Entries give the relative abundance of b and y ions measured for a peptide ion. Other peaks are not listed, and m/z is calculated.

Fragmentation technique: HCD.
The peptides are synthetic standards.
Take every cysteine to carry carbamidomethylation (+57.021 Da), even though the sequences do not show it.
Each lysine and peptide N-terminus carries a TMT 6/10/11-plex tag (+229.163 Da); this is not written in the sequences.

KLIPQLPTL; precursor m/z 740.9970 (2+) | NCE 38
1151.792 | 110 = b6
1038.708 | 200 = b5
813.596 | 390 = b3
700.512 | 240 = b2
675.450 | 20 = b8^2+
668.398 | 30 = y6
624.926 | 10 = b7^2+
587.428 | 120 = b1
576.399 | 310 = b6^2+
519.857 | 999 = b5^2+
455.828 | 50 = b4^2+
443.286 | 50 = y4
330.202 | 350 = y3
233.150 | 130 = y2

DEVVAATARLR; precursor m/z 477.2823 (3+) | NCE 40
758.463 | 180 = y7
743.414 | 170 = b5
687.426 | 100 = y6
672.377 | 470 = b4
628.364 | 80 = b10^2+
573.308 | 999 = b3
571.822 | 150 = b9^2+
543.325 | 210 = y10^2+
474.240 | 949 = b2
429.269 | 80 = y8^2+
345.197 | 170 = b1
344.217 | 90 = y6^2+
288.203 | 110 = y2
175.119 | 809 = y1

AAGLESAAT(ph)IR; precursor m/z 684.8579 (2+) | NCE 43
900.499 | 130 = b8
829.462 | 180 = b7
758.425 | 360 = b6
671.393 | 390 = b5
542.350 | 330 = b4
429.266 | 370 = b3
372.244 | 260 = b2
301.207 | 470 = b1
288.203 | 410 = y2
175.119 | 999 = y1

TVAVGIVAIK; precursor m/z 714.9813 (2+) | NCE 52
869.566 | 20 = b7
770.497 | 60 = b6
659.465 | 20 = y4
657.413 | 310 = b5
600.392 | 140 = b4
560.397 | 60 = y3
501.323 | 569 = b3
489.360 | 80 = y2
430.286 | 639 = b2
376.276 | 300 = y1
331.218 | 999 = b1

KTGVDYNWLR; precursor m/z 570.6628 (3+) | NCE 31
1236.699 | 40 = b7
1123.553 | 80 = y9
1022.505 | 70 = y8
965.484 | 30 = y7
866.416 | 90 = y6
768.435 | 220 = b9^2+
751.389 | 420 = y5
711.893 | 420 = b8^2+
618.853 | 839 = b7^2+
588.325 | 40 = y4
587.428 | 10 = b1
561.832 | 140 = b6^2+
480.300 | 999 = b5^2+
474.282 | 30 = y3
422.786 | 100 = b4^2+
373.252 | 110 = b3^2+
344.742 | 100 = b2^2+
294.218 | 140 = b1^2+
288.203 | 30 = y2
175.119 | 599 = y1

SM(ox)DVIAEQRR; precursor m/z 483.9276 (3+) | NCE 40
772.442 | 89 = y6
678.333 | 133 = b4
659.358 | 266 = y5
588.321 | 67 = y4
579.265 | 444 = b3
493.773 | 111 = y8^2+
464.238 | 111 = b2
459.279 | 133 = y3
436.259 | 755 = y7^2+
386.725 | 133 = y6^2+
330.183 | 111 = y5^2+
317.202 | 178 = b1
294.664 | 44 = y4^2+
230.143 | 644 = y3^2+
175.119 | 999 = y1
166.114 | 22 = y2^2+

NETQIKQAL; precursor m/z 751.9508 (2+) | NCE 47
1030.646 | 10 = y7
929.598 | 20 = y6
815.446 | 240 = b5
801.540 | 70 = y5
702.362 | 899 = b4
688.456 | 220 = y4
650.885 | 40 = b7^2+
586.856 | 100 = b6^2+
574.303 | 599 = b3
473.256 | 869 = b2
344.213 | 999 = b1
132.102 | 60 = y1